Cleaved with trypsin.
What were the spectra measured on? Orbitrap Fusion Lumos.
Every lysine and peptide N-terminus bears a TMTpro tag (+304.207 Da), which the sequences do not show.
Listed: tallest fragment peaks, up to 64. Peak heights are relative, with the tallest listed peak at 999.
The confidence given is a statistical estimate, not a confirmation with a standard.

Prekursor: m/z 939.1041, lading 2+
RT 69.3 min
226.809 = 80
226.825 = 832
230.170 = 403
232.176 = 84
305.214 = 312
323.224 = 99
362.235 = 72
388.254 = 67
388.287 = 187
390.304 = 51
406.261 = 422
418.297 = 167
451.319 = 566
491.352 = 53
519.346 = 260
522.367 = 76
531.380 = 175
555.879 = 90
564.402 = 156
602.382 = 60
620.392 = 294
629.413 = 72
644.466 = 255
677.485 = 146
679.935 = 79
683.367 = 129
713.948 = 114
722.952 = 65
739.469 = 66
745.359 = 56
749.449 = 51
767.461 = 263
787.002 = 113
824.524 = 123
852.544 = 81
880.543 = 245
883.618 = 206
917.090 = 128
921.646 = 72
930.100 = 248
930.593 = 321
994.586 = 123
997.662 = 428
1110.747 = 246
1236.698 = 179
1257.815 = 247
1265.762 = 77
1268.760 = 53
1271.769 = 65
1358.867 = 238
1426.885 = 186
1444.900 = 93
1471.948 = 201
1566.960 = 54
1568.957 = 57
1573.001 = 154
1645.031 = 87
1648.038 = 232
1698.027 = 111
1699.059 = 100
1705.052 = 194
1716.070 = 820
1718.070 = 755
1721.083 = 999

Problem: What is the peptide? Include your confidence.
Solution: TLTFLNKK (firm, 99%)

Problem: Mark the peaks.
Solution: 451.319 [y1+] | 883.618 [y2+] | 997.662 [y3+] | 1110.747 [y4+] | 555.879 [y4++] | 1257.815 [y5+] | 629.413 [y5++] | 1358.867 [y6+] | 679.935 [y6++] | 1471.948 [y7+] | 406.261 [b1+] | 519.346 [b2+] | 620.392 [b3+] | 767.461 [b4+] | 880.543 [b5+] | 994.586 [b6+] | 1426.885 [b7+] | 713.948 [b7++] | 602.382 [b3-H2O+] | 749.449 [b4-H2O+] | 491.352 [a2+] | 739.469 [a4+] | 852.544 [a5+] | 930.100 [precursor-H2O++] | 930.593 [precursor-NH3++] | 305.214 [cleaved tag]

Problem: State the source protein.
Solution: Large ribosomal subunit protein uL22 (rplV, Q6MJ19), residues 35 to 42.